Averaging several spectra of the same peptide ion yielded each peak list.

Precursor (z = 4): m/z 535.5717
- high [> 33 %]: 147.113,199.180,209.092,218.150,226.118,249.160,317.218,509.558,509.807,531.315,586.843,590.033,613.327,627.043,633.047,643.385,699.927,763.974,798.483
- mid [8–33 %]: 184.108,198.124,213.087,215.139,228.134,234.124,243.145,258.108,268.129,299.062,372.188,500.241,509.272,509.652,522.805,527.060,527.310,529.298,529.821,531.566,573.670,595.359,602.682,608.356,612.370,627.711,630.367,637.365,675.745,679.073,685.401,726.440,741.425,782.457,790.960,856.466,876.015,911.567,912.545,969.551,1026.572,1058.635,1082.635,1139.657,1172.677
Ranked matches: {"NKEGALKLINFLLRPDVAK": "99%"}
Elemental formula: C98H167N27O26
Explained intensity: 60%
From protein: Spermidine/putrescine-binding periplasmic protein (potD, P0AFK9)
Protein's organism: Escherichia coli
Ion assignments: y11^2 643.385; y12^2 699.927; y10^2 586.843; y1 147.113; y17^3 633.047; y3 317.218; b2-NH3 226.118; y2 218.150; y16^3 590.033; y13^2 763.974; y7 798.483; b6 613.327; prec-NH3^4 531.315; y10 1172.677; prec-NH3^4 isotope 531.566; y8 911.567; b2 243.145; internal EGA 258.108; b3 372.188; y9^2 529.821; b16^3 608.356; y5 529.298; y9 1058.635; b5 500.241; y18^3 675.745; internal PD 213.087; y6 685.401; b7 741.425; internal IN 228.134; y13^3 509.652

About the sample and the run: Organism of origin: Escherichia coli. Acquired with HCD fragmentation.